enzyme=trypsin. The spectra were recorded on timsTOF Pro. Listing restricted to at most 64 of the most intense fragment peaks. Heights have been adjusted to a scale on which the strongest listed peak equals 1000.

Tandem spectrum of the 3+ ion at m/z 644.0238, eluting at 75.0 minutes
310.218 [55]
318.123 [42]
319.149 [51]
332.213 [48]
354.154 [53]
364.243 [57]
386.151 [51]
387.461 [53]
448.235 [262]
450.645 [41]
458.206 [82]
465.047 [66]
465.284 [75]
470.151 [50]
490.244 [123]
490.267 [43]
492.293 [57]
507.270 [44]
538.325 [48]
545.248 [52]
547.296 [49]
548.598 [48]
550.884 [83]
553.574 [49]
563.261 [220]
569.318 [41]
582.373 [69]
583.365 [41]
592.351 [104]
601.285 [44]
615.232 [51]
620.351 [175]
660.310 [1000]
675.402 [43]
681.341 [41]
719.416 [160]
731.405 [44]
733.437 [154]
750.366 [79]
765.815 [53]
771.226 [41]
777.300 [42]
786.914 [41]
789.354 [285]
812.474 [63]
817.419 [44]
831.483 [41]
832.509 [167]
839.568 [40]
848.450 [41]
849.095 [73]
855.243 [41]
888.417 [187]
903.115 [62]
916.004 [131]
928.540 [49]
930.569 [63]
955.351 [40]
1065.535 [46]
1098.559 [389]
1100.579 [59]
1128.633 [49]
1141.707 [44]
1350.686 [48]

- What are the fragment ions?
  y3 (448.24) | y4 (563.26) | y5 (660.31) | y6 (789.35) | y7 (888.42) | y9 (1098.56) | y12++ (731.41) | y15++ (916.00) | b6 (719.42) | b7 (832.51) | b8++ (465.28) | b10 (1141.71) | y2-NH3 (318.12) | y4-H2O (545.25) | y13-NH3++ (786.91) | b12-H2O++ (675.40) | internal-QIHL (492.29) | internal-QQIH (507.27)

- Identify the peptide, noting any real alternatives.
  1. VLQQIHLPIVEPDIC(cam)R [99%]

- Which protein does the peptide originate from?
  Prothrombin (f2, A0A8C9Y2Z2, Sander lucioperca), residues 524 to 539.

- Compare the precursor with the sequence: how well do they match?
  The theoretical m/z is 644.0241, which gives an error of -0.5 ppm.